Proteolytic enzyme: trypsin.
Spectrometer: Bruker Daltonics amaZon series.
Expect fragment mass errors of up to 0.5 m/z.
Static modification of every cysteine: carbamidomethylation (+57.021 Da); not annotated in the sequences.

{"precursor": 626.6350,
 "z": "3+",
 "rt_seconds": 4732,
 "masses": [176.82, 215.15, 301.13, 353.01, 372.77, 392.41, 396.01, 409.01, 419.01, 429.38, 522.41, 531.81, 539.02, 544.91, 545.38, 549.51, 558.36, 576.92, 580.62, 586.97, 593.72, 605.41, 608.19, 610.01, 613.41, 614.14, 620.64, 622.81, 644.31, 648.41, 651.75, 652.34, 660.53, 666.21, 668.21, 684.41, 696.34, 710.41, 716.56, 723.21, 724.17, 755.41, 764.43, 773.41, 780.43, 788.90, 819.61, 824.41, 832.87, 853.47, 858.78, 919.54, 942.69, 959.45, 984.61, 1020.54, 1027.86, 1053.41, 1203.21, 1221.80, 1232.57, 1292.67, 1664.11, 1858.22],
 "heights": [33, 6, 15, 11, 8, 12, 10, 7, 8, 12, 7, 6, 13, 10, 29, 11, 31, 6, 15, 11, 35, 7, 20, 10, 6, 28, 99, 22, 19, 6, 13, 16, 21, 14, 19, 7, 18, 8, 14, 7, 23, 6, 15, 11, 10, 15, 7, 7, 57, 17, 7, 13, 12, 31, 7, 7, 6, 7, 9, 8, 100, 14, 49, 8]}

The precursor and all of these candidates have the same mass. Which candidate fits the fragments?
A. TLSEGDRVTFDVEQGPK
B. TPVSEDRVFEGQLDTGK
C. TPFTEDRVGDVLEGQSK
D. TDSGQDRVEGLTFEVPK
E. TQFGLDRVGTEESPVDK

A (TLSEGDRVTFDVEQGPK).

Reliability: 0.99
Peak annotations: y3 301.13; y4 429.38; y5 558.36; y8 919.54; y9 1020.54; y12^2 696.34; y13^2 724.17; y14^2 788.90; y15 1664.11; y15^2 832.87; b2 215.15; b9 959.45; b11 1221.80; y7-NH3 755.41; y15-H2O^3 549.51; b10-H2O^2 544.91; b12-H2O^2 651.75; b13-H2O^2 716.56; precursor-H2O^3 620.64